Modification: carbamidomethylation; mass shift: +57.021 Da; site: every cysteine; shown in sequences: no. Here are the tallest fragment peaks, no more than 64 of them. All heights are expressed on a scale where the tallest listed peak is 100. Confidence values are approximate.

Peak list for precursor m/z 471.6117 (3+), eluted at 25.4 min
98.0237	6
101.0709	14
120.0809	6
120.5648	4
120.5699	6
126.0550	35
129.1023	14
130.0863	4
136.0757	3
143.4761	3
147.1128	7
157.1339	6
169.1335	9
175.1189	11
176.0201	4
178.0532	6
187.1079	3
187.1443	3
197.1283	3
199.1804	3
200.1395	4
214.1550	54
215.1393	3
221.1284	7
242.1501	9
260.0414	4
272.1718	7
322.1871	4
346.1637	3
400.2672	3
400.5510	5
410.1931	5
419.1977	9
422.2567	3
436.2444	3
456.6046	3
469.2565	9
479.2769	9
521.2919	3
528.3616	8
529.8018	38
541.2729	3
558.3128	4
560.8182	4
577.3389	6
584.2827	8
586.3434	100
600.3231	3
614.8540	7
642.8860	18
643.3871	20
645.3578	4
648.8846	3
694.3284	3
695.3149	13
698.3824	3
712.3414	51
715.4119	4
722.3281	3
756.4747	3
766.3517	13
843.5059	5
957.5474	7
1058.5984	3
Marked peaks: no assignments
Likeliest peptide: no peptide assigned
Precursor neutral mass: 1411.813 Da

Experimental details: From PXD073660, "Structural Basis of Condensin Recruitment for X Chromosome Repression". Material from Caenorhabditis elegans was analysed. Conditions of this sample: treatment: BS3 cross-linking; dose: 0.5 mM BS3; extract: in-gel trypsin digest of cross-linked bands. Proteolysis: trypsin. Instrument = Orbitrap Ascend.